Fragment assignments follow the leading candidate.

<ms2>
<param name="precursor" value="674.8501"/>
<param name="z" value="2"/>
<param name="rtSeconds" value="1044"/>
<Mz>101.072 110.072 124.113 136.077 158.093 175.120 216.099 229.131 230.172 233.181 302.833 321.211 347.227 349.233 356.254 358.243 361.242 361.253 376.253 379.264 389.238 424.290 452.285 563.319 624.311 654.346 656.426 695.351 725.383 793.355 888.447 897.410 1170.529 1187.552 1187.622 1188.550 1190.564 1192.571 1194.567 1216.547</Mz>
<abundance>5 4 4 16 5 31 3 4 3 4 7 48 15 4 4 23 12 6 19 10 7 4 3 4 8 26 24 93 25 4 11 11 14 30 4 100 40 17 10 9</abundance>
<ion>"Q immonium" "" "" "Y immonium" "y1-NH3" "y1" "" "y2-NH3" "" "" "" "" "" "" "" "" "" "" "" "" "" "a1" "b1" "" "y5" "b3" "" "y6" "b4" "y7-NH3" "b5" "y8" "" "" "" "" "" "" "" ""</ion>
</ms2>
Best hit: (+304.21)-FSDAYSQAR, 0.99
Modifications: a TMTpro tag on the N-terminus; Formula: C53[13C]7H90N14[15N]2O19; Share of listed intensity explained: 36%; Backbone bonds with an ion: 5 of 8; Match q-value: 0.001; From protein: Mitochondria-eating protein (Spata18, Q0P557); Species: Mus musculus; Order not shown by the fragments: S2-D3, S6-A8

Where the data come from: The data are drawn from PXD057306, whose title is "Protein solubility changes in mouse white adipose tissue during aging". Taxon: Mus musculus. Recorded for this sample: run type: fraction series; material: white adipose tissue; fraction: basic pH reverse phase fraction 26. Proteolytic enzyme: trypsin. The mass spectrometer used was Q Exactive HF, with HCD as the fragmentation method.